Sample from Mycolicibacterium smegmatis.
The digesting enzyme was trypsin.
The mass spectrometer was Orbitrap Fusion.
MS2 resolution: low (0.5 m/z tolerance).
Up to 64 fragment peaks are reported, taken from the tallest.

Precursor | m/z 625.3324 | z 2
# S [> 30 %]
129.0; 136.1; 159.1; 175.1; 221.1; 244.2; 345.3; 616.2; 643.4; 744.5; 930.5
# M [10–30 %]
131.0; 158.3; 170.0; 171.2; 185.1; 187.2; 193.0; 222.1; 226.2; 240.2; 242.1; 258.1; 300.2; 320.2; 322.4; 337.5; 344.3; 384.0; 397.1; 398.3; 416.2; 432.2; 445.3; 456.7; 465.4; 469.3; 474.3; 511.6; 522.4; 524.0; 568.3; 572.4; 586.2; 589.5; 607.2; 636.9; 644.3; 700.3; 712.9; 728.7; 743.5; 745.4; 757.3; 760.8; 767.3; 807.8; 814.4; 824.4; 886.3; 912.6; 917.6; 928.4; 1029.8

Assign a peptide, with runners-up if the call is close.
YGVWTAGAVTPK
Confidence: 98%
Lower-ranked matches: nothing close

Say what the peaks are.
- y1-H2O, 129.0
- immonium W, 159.1
- a2, 193.0
- b2, 221.1
- y2-H2O, 226.2
- y2, 244.2
- b3, 320.2
- y7^2+, 322.4
- y3, 345.3
- y6, 572.4
- precursor-H2O^2+, 616.2
- y7, 643.4
- y7 isotope, 644.3
- y8, 744.5
- y8 isotope, 745.4
- y9, 930.5

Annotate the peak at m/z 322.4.
At m/z 322.4 the ion is y7^2+, which denotes the last 7 residues (AGAVTPK), charge 2+.

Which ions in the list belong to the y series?
y2, y3, y6, y7, y8 and y9.